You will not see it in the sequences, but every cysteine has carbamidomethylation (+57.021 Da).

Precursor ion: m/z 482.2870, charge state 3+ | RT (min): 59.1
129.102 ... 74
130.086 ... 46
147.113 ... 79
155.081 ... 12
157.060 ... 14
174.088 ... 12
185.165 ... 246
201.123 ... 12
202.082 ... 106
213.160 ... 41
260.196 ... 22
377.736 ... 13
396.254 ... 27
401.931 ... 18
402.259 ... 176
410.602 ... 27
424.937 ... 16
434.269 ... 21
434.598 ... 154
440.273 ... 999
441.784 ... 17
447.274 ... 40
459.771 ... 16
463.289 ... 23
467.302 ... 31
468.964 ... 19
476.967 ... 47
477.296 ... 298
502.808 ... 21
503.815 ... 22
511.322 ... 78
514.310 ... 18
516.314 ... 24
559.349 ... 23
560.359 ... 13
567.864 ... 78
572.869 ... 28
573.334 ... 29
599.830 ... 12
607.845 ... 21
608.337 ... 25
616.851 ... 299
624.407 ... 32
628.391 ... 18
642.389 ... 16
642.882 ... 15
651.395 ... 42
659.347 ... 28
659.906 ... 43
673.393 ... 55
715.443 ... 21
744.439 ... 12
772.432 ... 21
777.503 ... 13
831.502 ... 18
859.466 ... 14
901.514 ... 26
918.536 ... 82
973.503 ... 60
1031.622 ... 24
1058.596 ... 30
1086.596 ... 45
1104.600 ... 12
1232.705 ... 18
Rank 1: VISNLSTRISNLK (0.99)
Modifications: none; Calculated monoisotopic mass: 1443.8409 Da; Matched intensity: 29%; Cleavages seen: 8 of 12; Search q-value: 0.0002; Source protein: U3 small nucleolar RNA-associated protein 18 homolog (LOC113500680, A0A7E5WAX8); Species: Trichoplusia ni; Residues the ladder does not order: T7-N11
Peaks accounted for:
y(1)	147.11
y(2)	260.20
y(7)	831.50
y(8)	918.54
y(8)(2+)	459.77
y(9)	1031.62
y(9)(2+)	516.31
y(10)(2+)	573.33
y(11)	1232.71
y(11)(2+)	616.85
y(12)(2+)	673.39
b(2)	213.16
y(1)-H2O	129.10
y(1)-NH3	130.09
y(8)-NH3	901.51
y(11)-H2O(2+)	607.85
y(11)-NH3(2+)	608.34
a(2)	185.17

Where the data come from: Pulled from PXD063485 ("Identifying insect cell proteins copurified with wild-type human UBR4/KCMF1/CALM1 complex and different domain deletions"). Sample from Trichoplusia ni. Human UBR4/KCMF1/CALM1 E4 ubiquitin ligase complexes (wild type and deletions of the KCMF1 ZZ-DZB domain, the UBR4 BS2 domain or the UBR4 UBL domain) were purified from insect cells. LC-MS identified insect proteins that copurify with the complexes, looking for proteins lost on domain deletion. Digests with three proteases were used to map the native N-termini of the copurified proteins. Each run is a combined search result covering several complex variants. Conditions of this sample: strain: High Five cells; material: purified recombinant human UBR4/KCMF1/CALM1 complex with copurified insect proteins; extract: HisTrap affinity and size-exclusion purification. Proteins were digested with trypsin. Fragmentation was carried out by HCD, with Orbitrap Exploris 480 as the instrument.